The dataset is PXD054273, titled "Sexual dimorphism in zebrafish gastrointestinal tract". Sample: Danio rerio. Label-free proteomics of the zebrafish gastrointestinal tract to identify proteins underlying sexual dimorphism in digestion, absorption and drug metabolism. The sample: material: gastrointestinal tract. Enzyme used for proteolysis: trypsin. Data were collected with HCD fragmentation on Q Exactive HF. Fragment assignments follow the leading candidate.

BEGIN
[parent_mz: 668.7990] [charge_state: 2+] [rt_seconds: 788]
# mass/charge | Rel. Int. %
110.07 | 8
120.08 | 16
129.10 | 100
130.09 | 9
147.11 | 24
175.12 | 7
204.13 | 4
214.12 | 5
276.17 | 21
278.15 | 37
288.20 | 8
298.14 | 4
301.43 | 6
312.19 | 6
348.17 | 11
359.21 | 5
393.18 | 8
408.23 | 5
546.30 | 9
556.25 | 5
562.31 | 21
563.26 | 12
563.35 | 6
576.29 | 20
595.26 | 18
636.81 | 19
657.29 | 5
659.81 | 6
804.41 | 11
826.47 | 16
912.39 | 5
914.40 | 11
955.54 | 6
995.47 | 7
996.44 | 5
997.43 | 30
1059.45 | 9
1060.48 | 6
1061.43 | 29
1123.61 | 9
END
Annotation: {"147.11": "y1", "278.15": "y2", "393.18": "y3", "556.25": "y4", "657.29": "y5", "914.40": "y7", "1061.43": "y8", "595.26": "y9++", "276.17": "b2", "1059.45": "b8", "129.10": "y1-H2O", "130.09": "y1-NH3", "997.43": "y8-CH4SO", "563.26": "y9-CH4SO++", "359.21": "b3-CH4SO", "659.81": "prec-H2O++", "120.08": "Imm-F"}
Call: FKM[+15.9949]EQTYDMK (0.99)
Mass error: -0.3 ppm; Bonds covered: 8 of 9; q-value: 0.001; Protein: Serpin B6 (serpinb14, E7EXC4); Protein positions: 334-343; Measured neutral mass: 1335.583 Da; Order taken from the database: E4-Q5